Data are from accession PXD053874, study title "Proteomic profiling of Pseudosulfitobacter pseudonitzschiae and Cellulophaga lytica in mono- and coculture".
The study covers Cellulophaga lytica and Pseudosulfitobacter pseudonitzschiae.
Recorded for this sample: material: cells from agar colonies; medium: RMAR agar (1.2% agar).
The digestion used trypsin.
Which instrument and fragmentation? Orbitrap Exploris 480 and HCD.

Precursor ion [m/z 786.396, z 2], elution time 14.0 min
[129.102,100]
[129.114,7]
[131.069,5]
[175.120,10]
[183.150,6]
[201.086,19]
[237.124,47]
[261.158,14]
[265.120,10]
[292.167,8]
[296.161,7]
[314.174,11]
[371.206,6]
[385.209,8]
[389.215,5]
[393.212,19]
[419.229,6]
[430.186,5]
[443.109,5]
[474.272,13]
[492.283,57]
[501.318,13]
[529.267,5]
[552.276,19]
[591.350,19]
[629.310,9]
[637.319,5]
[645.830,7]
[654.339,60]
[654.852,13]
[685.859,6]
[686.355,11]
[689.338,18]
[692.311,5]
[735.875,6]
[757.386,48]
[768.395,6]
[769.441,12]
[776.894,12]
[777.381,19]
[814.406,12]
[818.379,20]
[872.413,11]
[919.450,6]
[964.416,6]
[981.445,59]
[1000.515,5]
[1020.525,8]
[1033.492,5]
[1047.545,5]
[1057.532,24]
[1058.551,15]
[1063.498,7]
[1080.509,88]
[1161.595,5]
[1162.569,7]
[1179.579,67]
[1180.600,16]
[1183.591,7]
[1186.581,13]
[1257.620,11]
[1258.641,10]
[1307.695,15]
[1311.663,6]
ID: TYKVVYEHYQNK
Est. probability: 0.99
Runners-up: none found
Mods: none
Explained intensity: 65%
Backbone bonds with an ion: 10 of 11
From protein: Protein translocase subunit SecA (secA, F0RFD6)
Observed mass: 1570.777 Da
Fragment assignments:
129.102 → y1-H2O
1080.509 → y8
1179.579 → y9
654.339 → y10(2+)
981.445 → y7
492.283 → b4
237.124 → a2
818.379 → y6
393.212 → b3
777.381 → precursor-H2O(2+)
591.350 → b5
552.276 → y4
689.338 → y5
1307.695 → y10
261.158 → y2
474.272 → b4-H2O
265.120 → b2
1020.525 → b8
292.167 → internal YK
1183.591 → b9
645.830 → y10-NH3(2+)
1063.498 → y8-NH3
1162.569 → y9-NH3
735.875 → y11(2+)
371.206 → y3-H2O
964.416 → y7-NH3
389.215 → y3
Probable co-eluting peptide: EAIAEGKDPELNER, charge 2, m/z 785.89; its peaks: y1 175.120, b2 201.086, b3 314.174, b4 385.209, y6 757.386, y7 872.413, y9 1057.532